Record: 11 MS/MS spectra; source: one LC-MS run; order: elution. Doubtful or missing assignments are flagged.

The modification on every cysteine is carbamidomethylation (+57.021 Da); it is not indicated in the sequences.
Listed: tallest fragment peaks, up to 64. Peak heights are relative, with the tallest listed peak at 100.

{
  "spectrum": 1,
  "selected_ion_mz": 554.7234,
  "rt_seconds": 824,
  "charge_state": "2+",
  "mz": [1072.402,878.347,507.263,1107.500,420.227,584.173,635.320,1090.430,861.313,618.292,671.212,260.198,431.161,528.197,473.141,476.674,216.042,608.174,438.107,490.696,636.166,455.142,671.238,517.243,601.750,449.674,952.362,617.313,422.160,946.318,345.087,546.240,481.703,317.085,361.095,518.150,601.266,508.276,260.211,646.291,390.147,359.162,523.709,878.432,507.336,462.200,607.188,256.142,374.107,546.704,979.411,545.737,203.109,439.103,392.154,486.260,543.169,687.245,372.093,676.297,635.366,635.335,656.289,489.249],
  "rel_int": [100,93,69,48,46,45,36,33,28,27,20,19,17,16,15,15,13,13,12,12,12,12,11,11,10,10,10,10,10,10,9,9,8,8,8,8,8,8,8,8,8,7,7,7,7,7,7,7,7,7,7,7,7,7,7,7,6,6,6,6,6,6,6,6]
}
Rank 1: ETY(+79.97)QSCLK
How sure: 95%
Alternative assignments: -
Intensity explained: 43%; Bonds covered: 6 of 7; Protein's organism: Homo sapiens; Stretches of unproven order: L7-K8
Matched peaks:
imm Y(ph)	216.042
y2	260.198
internal TY(+79.97)	345.087
y3	420.227
y6-17(2+)	431.161
y4-18	489.249
y4	507.263
b4-18	584.173
y5-18	617.313
y5-17	618.292
y5	635.320
b5-18	671.212
y6-17	861.313
y6	878.347
y7	979.411

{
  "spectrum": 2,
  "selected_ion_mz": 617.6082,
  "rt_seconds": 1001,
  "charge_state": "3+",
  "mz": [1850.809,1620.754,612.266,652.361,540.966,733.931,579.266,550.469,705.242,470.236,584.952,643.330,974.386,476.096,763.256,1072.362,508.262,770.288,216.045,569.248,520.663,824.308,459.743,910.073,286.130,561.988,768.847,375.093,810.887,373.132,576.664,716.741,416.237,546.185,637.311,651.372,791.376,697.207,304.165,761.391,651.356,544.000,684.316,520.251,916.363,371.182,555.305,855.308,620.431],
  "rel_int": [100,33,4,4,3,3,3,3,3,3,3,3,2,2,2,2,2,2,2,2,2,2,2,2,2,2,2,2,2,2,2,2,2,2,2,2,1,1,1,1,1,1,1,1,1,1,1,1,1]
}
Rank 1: DDPRDETY(+79.97)KPHLER
How sure: 85%
Alternative assignments: DDPRDET(+79.97)YKPHLER (5%)
The site of the modification is ambiguous.
Intensity explained: 65%; Bonds covered: 6 of 13; Protein's organism: Homo sapiens; Stretches of unproven order: P3-R4, D5-Y8, P10-L12, E13-R14
Matched peaks, assuming the first:
y2	304.165
y13(3+)	579.266
prec-98(3+)	584.952
y5	651.356
y10(2+)	684.316
y12(2+)	810.887
b8	1072.362
y12	1620.754
prec	1850.809

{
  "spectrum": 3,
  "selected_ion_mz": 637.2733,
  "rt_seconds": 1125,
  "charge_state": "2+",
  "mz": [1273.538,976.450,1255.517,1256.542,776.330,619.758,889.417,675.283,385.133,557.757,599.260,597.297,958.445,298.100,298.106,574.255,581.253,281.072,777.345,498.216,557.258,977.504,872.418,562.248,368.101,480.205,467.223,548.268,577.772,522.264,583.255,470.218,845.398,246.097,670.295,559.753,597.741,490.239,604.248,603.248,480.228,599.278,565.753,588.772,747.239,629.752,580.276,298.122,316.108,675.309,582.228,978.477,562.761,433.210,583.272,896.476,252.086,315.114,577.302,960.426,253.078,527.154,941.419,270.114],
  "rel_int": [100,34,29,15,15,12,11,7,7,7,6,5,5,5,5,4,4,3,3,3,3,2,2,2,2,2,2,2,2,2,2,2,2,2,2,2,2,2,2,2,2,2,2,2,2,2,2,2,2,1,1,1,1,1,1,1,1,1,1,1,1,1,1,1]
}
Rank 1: CHSLTASY(+79.97)VR
How sure: 99%
Alternative assignments: -
Intensity explained: 58%; Bonds covered: 6 of 9; Protein's organism: Homo sapiens; Stretches of unproven order: S7-R10
Matched peaks:
b2	298.100
b3	385.133
a4	470.218
b4-18	480.205
b4	498.216
y9(2+)	557.258
b5-18	581.253
b5	599.260
y4	604.248
b6	670.295
y5	675.283
y6	776.330
y7	889.417
y8-18	958.445
y8	976.450
prec	1273.538

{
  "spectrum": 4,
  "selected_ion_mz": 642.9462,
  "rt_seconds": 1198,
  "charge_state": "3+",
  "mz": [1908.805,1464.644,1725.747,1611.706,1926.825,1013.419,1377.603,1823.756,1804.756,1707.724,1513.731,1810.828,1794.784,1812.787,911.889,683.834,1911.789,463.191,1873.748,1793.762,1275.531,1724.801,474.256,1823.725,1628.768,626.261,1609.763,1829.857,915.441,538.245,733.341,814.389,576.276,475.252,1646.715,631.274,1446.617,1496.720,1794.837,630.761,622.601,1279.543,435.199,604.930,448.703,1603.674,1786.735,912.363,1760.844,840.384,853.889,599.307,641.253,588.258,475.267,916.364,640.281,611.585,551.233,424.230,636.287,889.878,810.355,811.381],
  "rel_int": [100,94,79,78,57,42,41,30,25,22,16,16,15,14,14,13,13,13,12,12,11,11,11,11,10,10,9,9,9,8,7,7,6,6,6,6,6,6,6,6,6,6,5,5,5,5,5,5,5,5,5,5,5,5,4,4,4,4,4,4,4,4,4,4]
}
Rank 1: NSNFSVQHPSSTS(+79.97)PTEK
How sure: 95%
Alternative assignments: -
Intensity explained: 56%; Bonds covered: 9 of 16; Protein's organism: Homo sapiens; Stretches of unproven order: V6-H8, S10-T12, P14-K17
Matched peaks:
a4	435.199
b8-18(2+)	448.703
b4	463.191
y4	474.256
y16(3+)	604.930
y11-18(2+)	630.761
y5	641.253
y13-98(2+)	683.834
y15-98(2+)	814.389
y9-98	915.441
y8	916.364
y9	1013.419
y12	1377.603
y13-18	1446.617
y13	1464.644
y14-98	1513.731
y14	1611.706
y15-18	1707.724
y15	1725.747
y16-18	1794.784
y16	1812.787
prec	1926.825

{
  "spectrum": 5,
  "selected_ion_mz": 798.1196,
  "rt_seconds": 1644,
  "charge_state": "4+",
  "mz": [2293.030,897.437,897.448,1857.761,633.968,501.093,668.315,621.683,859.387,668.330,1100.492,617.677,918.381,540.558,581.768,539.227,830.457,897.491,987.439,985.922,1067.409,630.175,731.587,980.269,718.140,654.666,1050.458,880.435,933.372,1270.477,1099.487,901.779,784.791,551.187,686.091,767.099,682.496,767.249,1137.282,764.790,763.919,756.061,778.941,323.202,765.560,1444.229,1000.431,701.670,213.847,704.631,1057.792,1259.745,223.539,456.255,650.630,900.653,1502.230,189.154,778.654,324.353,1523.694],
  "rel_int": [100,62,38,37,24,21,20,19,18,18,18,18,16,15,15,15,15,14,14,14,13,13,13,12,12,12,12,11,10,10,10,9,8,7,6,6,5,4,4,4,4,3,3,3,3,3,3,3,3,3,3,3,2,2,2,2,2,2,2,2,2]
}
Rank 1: IRGPEESQPPQLY(+79.97)AADEEEAPGTRDPTR
How sure: 50%
Alternative assignments: IRGPEESQPPQLYAADEEEAPGTRDPT(+79.97)R (5%)
The site of the modification is ambiguous.
Matched peaks, assuming the first:
b15(2+)	859.387
b8	897.437
y17(2+)	985.922
y16	1857.761
y20	2293.030

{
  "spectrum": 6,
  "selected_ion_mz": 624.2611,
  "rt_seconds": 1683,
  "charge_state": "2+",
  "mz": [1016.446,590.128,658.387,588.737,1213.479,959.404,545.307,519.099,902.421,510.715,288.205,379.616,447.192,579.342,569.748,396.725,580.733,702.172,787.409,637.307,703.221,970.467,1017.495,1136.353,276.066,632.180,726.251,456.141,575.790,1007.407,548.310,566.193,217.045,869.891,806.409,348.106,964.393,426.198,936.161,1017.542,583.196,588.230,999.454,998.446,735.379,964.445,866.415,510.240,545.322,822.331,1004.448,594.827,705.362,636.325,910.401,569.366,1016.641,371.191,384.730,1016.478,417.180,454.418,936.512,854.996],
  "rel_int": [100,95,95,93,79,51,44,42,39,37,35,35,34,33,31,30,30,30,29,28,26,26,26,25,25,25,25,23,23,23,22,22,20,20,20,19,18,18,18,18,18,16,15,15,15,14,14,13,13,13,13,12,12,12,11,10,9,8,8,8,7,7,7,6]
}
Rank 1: ACDY(+79.97)IQELR
How sure: 99%
Alternative assignments: -
Intensity explained: 35%; Bonds covered: 5 of 8; Protein's organism: Homo sapiens; Stretches of unproven order: D3-Y4, Q6-E7, L8-R9
Matched peaks:
y2	288.205
internal IQE	371.191
internal CDY(+79.97)	519.099
y4	545.307
y8(2+)	588.737
b4	590.128
internal CDY(+79.97)I	632.180
y5	658.387
b5	703.221
y7-18	998.446
y7-18 13C	999.454
y7	1016.446

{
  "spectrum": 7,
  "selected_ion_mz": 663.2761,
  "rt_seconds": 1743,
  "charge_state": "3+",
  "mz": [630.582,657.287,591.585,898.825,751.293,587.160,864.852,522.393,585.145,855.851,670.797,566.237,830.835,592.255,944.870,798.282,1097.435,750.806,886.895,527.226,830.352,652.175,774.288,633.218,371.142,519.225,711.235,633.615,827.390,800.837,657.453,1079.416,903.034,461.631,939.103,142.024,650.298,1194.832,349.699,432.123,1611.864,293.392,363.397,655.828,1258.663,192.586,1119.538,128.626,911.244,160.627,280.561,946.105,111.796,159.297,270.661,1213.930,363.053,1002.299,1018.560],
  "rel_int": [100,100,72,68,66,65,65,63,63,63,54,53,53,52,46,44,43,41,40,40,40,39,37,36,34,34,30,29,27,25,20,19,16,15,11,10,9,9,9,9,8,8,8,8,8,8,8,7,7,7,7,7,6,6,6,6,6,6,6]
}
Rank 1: VCEVCSAY(+79.97)LGLHDNDR
How sure: 90%
Alternative assignments: -
Intensity explained: 28%; Bonds covered: 5 of 15; Stretches of unproven order: E3-V4, S6-H12, D13-R16
Matched peaks:
b3-18	371.142
y4	519.225
prec-18(3+)	657.287
y11(2+)	670.797
y12(2+)	750.806
y14-18(2+)	855.851
y14(2+)	864.852
b15-17(2+)	898.825
y15(2+)	944.870

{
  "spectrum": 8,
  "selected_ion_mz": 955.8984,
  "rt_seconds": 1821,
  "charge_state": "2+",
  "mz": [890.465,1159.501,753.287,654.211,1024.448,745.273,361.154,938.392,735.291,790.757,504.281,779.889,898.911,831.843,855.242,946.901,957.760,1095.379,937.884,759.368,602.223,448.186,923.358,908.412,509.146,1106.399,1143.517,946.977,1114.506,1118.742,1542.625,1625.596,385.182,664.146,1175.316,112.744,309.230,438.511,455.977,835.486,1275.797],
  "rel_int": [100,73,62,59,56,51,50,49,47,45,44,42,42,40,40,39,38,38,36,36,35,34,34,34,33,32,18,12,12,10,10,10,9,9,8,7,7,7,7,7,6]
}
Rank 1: DCSYGAVTS(+79.97)PTSTLESR
How sure: 75%
Alternative assignments: DCSYGAVT(+79.97)SPTSTLESR (15%)
The site of the modification is ambiguous.
Protein's organism: Homo sapiens
Matched peaks, assuming the first:
y4	504.281
b6	654.211
b7-18	735.291
b7	753.287
y8	890.465
b9-98	923.358
prec-18(2+)	946.901

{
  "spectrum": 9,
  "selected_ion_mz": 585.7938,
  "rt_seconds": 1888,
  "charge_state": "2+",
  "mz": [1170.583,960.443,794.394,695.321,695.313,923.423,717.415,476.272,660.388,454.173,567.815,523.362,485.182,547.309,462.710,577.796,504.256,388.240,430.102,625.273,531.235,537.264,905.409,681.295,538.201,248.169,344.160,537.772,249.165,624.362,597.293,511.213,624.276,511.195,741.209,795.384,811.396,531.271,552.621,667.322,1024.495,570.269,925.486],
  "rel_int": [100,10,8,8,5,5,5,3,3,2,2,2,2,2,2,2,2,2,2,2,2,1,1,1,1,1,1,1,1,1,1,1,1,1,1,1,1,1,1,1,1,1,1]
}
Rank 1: PIY(+79.97)GLAVETK
How sure: 90%
Alternative assignments: -
Intensity explained: 78%; Bonds covered: 9 of 9; Stretches of unproven order: none
Matched peaks:
b3	454.173
y4	476.272
internal Y(+79.97)GLA	485.182
b4	511.195
y9(2+)	537.264
y5	547.309
b5	624.276
y6	660.388
a6	667.322
b6	695.313
y7	717.415
b7	794.394
b8-18	905.409
b8	923.423
y8	960.443
b9	1024.495
prec	1170.583

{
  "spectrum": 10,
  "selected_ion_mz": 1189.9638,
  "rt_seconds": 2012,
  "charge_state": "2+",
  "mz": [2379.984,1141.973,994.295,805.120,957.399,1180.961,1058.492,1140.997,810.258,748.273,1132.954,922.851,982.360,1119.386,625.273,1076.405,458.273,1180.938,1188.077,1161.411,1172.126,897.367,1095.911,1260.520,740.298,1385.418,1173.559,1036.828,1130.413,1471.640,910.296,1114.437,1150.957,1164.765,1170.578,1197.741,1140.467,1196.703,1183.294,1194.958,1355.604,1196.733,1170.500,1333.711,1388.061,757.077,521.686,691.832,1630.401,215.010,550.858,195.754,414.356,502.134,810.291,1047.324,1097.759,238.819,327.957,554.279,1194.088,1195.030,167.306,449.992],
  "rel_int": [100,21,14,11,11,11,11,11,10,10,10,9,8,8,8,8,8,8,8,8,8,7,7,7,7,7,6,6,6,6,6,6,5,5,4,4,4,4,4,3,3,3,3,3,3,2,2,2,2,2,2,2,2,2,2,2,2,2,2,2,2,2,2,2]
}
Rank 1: FYCDYCDTYLTHDS(+79.97)PSVR
How sure: 90%
Alternative assignments: -
Intensity explained: 10%; Bonds covered: 5 of 17; Protein's organism: Homo sapiens; Stretches of unproven order: F1-D4, Y5-D7, T8-H12, P15-R18
Matched peaks:
y4	458.273
y5	625.273
y6	740.298
y14(2+)	897.367
prec-18(2+)	1180.961
y11	1355.604

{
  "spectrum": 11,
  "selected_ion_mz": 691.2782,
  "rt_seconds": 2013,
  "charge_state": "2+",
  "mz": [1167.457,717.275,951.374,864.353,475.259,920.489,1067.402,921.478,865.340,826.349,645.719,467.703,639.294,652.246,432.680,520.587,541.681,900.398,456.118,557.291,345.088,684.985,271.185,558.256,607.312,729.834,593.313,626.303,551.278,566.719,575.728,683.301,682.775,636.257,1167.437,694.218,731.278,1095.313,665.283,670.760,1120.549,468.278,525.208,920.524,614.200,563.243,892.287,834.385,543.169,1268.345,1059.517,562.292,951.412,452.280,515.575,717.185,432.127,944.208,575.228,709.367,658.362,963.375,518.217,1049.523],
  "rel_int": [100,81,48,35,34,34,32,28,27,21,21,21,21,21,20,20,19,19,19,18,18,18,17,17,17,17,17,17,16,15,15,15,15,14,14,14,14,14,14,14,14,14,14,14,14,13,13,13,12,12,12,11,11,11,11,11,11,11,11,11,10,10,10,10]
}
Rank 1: DVTDSFY(+79.97)PAMR
How sure: 90%
Alternative assignments: -
Intensity explained: 29%; Bonds covered: 4 of 10; Protein's organism: Homo sapiens; Stretches of unproven order: D1-V2, T3-D4, Y7-R11
Matched peaks:
y6(2+)	432.680
b5	518.217
internal Y(+79.97)PAM	543.169
y9-18(2+)	575.228
y9-17(2+)	575.728
b6	665.283
prec-17(2+)	682.775
y5	717.275
y6	864.353
y7	951.374
y9	1167.457

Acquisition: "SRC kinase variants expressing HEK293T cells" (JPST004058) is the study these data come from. Taxon: Homo sapiens. Sample details: strain: HEK293T; material: cell lysate; extract: TiO2 phosphopeptide enrichment. Protease used: trypsin.